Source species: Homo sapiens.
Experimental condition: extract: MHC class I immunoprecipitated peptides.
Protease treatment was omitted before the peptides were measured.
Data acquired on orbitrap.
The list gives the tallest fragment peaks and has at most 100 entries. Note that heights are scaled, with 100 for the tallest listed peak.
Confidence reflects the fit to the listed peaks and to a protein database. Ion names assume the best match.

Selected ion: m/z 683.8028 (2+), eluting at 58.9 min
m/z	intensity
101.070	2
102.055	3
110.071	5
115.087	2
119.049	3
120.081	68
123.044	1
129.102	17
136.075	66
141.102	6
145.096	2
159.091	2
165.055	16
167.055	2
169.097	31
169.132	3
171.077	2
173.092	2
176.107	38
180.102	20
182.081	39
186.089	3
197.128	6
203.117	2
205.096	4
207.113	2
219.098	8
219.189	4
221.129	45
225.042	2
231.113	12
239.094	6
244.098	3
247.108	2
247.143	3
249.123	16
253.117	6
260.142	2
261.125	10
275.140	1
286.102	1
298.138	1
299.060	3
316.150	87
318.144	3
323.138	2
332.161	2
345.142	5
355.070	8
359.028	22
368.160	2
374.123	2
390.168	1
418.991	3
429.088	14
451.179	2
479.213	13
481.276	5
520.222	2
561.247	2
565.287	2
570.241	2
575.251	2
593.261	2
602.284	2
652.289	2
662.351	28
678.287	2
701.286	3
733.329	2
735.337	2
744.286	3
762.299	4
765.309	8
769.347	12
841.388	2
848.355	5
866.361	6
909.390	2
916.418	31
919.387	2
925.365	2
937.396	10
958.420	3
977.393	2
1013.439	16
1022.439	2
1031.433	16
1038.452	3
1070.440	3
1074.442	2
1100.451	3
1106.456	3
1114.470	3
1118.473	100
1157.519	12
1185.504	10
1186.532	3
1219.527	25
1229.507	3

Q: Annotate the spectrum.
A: 182.081 [y1 +Y]; 253.117 [y2 +A]; 769.347 [y7]; 916.418 [y8 +F]; 1031.433 [y9 +D]; 1118.473 [y10 +S]; 1219.527 [y11 +T]; 249.123 [b2 +FT]; 451.179 [b4 +SD]; 841.388 [b7 +FSR]; 1013.439 [b9 +GD]; 1114.470 [b10 +T]; 1185.504 [b11 +A]; 593.261 [b11^2]; 1100.451 [y10-H2O]; 231.113 [b2-H2O]; 318.144 [b3-H2O]; 221.129 [a2]; 1157.519 [a11]; 145.096 [int(TA-CO)]; 173.092 [int(TA)]; 345.142 [int(GDTA)]; 120.081 [Imm-F]; 136.075 [Imm-Y]

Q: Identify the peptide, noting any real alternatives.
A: FTSDFSRGDTAY
Posterior probability: 99%
Also possible: none

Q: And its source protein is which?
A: Trimethyllysine dioxygenase, mitochondrial (TMLHE, Q9NVH6), residues 223 to 234.

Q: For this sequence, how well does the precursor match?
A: The error is +5.4 ppm relative to the theoretical m/z of 683.7991.

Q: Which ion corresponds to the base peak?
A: m/z 1118.473 = y10; the last 10 residues (SDFSRGDTAY), charge 1+.

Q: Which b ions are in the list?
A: b2, b4, b7, b9, b10 and b11.